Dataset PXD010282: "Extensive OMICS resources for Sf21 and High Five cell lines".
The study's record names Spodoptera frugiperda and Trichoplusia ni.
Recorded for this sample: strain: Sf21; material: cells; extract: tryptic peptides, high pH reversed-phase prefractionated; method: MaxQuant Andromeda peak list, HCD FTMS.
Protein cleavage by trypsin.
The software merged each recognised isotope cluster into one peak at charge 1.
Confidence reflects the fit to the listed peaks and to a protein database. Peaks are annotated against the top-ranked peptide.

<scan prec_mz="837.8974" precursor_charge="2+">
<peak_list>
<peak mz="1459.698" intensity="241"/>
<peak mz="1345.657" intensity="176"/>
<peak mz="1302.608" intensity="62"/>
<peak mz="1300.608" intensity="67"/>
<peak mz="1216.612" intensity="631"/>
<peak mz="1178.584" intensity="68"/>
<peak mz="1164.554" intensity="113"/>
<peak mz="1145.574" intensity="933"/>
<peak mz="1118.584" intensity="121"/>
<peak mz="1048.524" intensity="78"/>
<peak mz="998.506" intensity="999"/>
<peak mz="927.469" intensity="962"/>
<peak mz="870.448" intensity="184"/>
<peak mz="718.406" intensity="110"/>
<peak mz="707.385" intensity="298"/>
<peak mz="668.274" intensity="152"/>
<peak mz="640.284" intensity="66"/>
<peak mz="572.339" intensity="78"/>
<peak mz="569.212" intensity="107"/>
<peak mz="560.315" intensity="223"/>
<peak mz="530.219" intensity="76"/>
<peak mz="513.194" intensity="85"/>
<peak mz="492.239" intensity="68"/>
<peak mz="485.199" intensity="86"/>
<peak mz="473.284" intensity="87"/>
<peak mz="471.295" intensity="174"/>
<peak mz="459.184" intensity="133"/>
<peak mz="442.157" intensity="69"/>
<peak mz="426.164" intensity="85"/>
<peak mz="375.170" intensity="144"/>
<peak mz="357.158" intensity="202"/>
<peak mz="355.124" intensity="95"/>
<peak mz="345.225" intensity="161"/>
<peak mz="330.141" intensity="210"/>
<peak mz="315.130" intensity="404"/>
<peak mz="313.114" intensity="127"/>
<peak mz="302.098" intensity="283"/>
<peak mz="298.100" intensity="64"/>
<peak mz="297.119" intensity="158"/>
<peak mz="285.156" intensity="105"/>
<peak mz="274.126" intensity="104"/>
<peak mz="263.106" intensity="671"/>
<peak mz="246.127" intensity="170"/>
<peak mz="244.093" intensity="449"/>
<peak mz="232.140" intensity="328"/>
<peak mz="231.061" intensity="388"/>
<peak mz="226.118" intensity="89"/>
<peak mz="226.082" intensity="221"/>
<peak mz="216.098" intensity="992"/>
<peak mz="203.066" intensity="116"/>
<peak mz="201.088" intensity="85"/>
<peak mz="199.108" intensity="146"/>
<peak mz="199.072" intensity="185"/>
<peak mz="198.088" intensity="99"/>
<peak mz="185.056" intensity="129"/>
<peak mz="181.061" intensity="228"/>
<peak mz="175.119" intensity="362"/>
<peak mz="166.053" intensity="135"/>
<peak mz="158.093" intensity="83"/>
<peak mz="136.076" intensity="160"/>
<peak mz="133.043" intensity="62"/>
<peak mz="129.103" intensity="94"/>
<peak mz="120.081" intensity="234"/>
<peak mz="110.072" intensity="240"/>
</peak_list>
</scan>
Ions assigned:
175.119,y1
232.140,y2
345.225,y3
473.284,y4
560.315,y5
707.385,y6
870.448,y7
927.469,y8
998.506,y9
1145.574,y10
1216.612,y11
1345.657,y12
1459.698,y13
216.098,b2
330.141,b3
459.184,b4
530.219,b5
158.093,y1-NH3
198.088,b2-H2O
199.072,b2-NH3
313.114,b3-NH3
442.157,b4-NH3
513.194,b5-NH3
201.088,EA internal
226.082,NE-H2O internal
244.093,NE internal
297.119,NEA-H2O internal
315.130,NEA internal
120.081,immonium F
136.076,immonium Y
Best candidate: SQNEAFAGYFSQIGR (confidence 99%)
Modified residues: none
Chemical formula: C74H107N21O24
Calculated mass: 1673.7798 Da
Precursor mass error: +0.3 ppm
Share of listed intensity explained: 66%
Bonds covered: 13 of 14
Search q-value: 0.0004
Source protein: Protein NipSnap (LOC118274524, A0A2H1VIT7)
Taxon: Spodoptera frugiperda
Measured neutral mass: 1673.780 Da
Order not shown by the fragments: S1-Q2